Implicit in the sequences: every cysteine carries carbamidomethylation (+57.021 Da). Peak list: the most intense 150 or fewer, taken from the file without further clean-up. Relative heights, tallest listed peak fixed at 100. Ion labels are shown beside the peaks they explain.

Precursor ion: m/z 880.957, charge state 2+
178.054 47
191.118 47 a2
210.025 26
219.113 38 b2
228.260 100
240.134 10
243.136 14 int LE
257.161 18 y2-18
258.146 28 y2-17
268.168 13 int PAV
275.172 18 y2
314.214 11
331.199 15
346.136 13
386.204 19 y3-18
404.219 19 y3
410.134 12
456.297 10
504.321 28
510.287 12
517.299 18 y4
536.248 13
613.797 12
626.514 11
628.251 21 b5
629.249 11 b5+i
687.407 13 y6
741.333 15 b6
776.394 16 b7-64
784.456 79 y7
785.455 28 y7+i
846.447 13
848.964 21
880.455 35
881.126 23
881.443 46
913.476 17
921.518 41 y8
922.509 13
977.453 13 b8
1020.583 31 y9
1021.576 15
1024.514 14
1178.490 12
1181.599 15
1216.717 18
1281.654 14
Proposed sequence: AFFDM[Oxidation]IVHPAVLEQK (very strong)
PTMs: oxidation on M5 | Matched intensity: 46% | Cleavages seen: 9 of 14 | Protein match: Vitellogenin (DBV15_01195, A0A4S2JB42) | Residues the ladder does not order: A1-F2, F3-M5, A10-V11, Q14-K15

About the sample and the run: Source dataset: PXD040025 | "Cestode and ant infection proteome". Derived from Temnothorax nylanderi. The sample was digested using trypsin. The mass spectrometer used was Q Exactive HF, with HCD as the fragmentation method.